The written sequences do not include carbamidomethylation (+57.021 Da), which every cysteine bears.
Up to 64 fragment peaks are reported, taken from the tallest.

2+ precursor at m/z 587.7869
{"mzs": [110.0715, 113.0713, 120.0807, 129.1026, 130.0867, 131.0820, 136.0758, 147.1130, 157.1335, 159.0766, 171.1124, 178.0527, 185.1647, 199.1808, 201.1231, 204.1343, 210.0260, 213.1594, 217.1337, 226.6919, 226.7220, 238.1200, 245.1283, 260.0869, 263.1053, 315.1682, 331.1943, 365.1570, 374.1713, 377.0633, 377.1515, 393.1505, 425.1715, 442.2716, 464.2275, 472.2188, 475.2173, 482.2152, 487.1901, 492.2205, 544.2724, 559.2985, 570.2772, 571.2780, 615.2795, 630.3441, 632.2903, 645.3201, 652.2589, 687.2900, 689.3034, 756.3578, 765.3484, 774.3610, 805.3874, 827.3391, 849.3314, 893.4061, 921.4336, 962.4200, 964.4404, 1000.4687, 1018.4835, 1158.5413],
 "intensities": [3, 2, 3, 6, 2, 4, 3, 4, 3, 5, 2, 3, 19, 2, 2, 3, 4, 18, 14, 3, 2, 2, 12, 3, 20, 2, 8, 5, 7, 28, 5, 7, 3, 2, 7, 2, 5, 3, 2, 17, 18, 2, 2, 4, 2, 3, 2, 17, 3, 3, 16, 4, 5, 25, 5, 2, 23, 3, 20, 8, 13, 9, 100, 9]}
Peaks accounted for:
147.1130 y1
204.1343 y2
689.3034 y7
849.3314 y8
425.1715 y8++
962.4200 y9
213.1594 b2
129.1026 y1-H2O
130.0867 y1-NH3
185.1647 a2
Ranked matches:
1) VLICGPNGCGK, probability 0.99
Modified residues: only the fixed ones; Chemical formula: C48H83N15O15S2; Mass error: -3.6 ppm; Share of listed intensity explained: 19%; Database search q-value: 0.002; Source protein: ATP-binding cassette sub-family D member 3 (ABCD3, P28288); Residues: 469-479; Cleavage: one end was not made by the enzyme

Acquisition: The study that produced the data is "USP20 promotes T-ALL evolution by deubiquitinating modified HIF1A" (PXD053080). Source organism: Homo sapiens. Conditions of this sample: material: cell lysate immunoprecipitate; genotype: USP20-Flag overexpression; treatment: anti-Flag (USP20-Flag) pull-down. Peptides were generated by digestion with trypsin. MS instrument: Orbitrap Exploris 480. Processing: isotope clusters collapsed and converted to charge 1; other peaks left as measured.